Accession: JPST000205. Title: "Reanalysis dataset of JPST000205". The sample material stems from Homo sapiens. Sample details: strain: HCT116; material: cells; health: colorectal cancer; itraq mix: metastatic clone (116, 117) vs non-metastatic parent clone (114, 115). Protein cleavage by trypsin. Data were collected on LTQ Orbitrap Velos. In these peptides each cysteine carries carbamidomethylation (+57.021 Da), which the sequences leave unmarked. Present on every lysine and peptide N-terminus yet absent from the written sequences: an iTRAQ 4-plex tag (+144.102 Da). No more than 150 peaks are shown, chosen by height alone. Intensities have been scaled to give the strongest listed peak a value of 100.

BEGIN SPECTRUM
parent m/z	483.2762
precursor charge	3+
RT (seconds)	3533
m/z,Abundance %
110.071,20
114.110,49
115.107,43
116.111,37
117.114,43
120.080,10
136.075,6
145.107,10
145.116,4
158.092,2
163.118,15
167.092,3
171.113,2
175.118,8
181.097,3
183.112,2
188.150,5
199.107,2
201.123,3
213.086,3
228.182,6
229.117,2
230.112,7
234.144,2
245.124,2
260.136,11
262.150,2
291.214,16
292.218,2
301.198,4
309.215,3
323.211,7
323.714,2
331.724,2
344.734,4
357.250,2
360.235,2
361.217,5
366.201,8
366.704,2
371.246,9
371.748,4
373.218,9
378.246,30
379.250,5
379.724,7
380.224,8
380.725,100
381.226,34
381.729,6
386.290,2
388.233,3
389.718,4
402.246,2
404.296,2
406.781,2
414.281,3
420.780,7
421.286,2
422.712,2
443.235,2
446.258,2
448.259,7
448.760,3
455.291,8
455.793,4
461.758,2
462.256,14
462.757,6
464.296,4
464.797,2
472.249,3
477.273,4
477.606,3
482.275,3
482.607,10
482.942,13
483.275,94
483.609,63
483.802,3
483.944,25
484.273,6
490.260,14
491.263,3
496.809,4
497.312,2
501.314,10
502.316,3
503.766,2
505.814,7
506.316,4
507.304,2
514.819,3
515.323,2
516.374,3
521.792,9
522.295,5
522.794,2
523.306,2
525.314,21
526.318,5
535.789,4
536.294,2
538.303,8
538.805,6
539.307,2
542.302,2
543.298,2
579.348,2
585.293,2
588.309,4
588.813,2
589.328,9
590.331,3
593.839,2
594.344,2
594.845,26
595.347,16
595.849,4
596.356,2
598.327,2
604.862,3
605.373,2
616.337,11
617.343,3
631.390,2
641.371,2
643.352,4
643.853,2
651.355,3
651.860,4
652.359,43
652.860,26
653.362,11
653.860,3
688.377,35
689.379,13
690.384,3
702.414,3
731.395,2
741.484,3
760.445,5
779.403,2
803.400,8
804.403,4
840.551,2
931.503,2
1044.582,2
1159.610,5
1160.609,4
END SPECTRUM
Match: DLKDYFSK
Match confidence: very high
PTMs: only the fixed ones | Monoisotopic mass: 1446.8084 Da | Mass error: -1.1 ppm | Bonds covered: 7 of 7 | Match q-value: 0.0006 | Protein match: Heterogeneous nuclear ribonucleoprotein D0 (HNRNPD, Q14103) | Residues: 112-119 | Measured neutral mass: 1446.807 Da | Order not fixed by the main ion series: none
Fragment assignments:
114.110: reporter ion
115.107: reporter ion
116.111: reporter ion
117.114: reporter ion
120.080: F immonium
136.075: Y immonium
260.136: b(1)
291.214: y(1)
292.218: y(1) M+1
323.211: b(3)^2
323.714: b(3)^2 M+1
360.235: y(2)-H2O
361.217: y(2)-NH3
373.218: b(2)
378.246: y(2)
379.250: y(2) M+1
380.725: b(4)^2
381.226: b(4)^2 M+1
381.729: b(4)^2 M+2
386.290: internal LK
388.233: internal KD
462.256: b(5)^2
462.757: b(5)^2 M+1
477.273: p-H2O^3
477.606: p-H2O^3 M+1
483.275: p^3
483.609: p^3 M+1
483.944: p^3 M+2
501.314: internal LKD
502.316: internal LKD M+1
507.304: y(3)-H2O
525.314: y(3)
526.318: y(3) M+1
535.789: b(6)^2
536.294: b(6)^2 M+1
538.303: y(6)^2
538.805: y(6)^2 M+1
539.307: y(6)^2 M+2
594.845: y(7)^2
595.347: y(7)^2 M+1
595.849: y(7)^2 M+2
596.356: y(7)^2 M+3
688.377: y(4)
689.379: y(4) M+1
690.384: y(4) M+2
760.445: b(4)
803.400: y(5)
804.403: y(5) M+1